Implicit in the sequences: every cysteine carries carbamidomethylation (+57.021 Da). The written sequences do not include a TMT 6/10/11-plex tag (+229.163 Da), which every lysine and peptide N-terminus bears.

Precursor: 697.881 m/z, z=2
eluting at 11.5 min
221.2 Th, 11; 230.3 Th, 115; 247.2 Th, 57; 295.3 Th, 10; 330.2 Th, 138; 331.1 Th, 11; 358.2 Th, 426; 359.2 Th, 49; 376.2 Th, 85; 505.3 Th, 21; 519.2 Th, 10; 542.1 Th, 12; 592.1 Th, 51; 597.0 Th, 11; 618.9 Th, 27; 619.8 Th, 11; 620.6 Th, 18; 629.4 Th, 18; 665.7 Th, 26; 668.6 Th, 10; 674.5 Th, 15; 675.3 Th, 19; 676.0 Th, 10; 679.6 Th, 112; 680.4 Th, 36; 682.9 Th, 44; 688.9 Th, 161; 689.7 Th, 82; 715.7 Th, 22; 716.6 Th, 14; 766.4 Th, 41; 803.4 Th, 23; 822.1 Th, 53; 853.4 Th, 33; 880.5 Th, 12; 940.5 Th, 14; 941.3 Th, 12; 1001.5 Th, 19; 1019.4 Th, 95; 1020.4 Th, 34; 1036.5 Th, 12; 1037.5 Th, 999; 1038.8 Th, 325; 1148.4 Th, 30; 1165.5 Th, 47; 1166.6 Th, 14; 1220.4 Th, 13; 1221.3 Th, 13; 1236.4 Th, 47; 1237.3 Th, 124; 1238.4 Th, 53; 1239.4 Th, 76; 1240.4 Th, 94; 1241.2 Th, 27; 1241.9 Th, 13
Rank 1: QPSSSSSEK
Confidence in the match: 0.99
Elemental formula: C52[13C]8H101N13[15N]2O22
Calculated mass: 1393.7455 Da
Bonds covered: 7 of 8
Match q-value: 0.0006
Precursor neutral mass: 1393.747 Da
Ion assignments: 1037.5 is y8; 358.2 is b1; 688.9 is prec-H2O^2; 330.2 is a1; 679.6 is y4; 1019.4 is b8; 376.2 is y1; 592.1 is y3; 766.4 is y5; 680.4 is y4 13C; 853.4 is y6; 803.4 is b6; 505.3 is y2

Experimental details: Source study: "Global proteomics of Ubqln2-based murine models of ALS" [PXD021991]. Species in the dataset: Homo sapiens and Mus musculus. Sample conditions: material: hippocampus; tmt channels: Ubqln2 knockout and wild type littermates mixed; method: TMT10-plex SPS-MS3, Orbitrap Fusion; fraction: 11. Protease for the digest: trypsin. Dissociation method: CID. Expect fragment mass errors of up to 0.5 m/z.